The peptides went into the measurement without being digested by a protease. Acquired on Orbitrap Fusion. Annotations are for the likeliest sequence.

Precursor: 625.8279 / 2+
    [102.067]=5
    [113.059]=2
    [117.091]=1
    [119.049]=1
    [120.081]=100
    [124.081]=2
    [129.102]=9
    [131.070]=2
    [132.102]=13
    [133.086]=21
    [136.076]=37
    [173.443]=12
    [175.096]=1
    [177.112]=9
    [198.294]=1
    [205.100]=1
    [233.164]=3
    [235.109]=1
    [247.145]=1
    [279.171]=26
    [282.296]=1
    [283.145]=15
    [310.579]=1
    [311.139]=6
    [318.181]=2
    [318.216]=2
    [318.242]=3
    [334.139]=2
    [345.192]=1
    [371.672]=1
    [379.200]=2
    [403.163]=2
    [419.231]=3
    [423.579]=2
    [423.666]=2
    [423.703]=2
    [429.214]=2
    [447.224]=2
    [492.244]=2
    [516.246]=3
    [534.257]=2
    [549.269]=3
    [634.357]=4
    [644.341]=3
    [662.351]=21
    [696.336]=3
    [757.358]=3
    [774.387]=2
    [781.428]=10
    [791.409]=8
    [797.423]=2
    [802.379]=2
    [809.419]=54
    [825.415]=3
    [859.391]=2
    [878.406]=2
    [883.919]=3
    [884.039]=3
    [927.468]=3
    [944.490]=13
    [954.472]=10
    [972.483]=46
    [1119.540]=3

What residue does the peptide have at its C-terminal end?
It is leucine or isoleucine (L/I).

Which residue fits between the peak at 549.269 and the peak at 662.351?
The spacing comes out at 113.082. That corresponds to leucine or isoleucine (L/I), residue mass 113.084.

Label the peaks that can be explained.
120.081 is imm(F), 809.419 is b7, 972.483 is b8, 136.076 is imm(Y), 279.171 is y2, 662.351 is b6, 283.145 is int(FY-CO), 944.490 is a8, 132.102 is y1, 954.472 is b8-H2O, 781.428 is a7, 791.409 is b7-H2O, 311.139 is int(FY), 634.357 is a6, 644.341 is b6-H2O, 549.269 is b5, 318.181 is int(GLF), 447.224 is int(FEGL), 492.244 is b4, 334.139 is int(FEG), 235.109 is int(SF), 345.192 is b3-H2O

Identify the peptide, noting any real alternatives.
KSFEGLFYFL, probability 99%

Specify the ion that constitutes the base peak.
m/z 120.081 is labelled imm(F), which refers to the immonium ion of phenylalanine.

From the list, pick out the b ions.
b4, b5, b6, b7 and b8.

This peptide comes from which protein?
Clathrin heavy chain 1 (CLTC, Q00610), residues 706 to 715.

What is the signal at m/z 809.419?
The peak at m/z 809.419 is b7: the first 7 residues (KSFEGLF), charge 1+.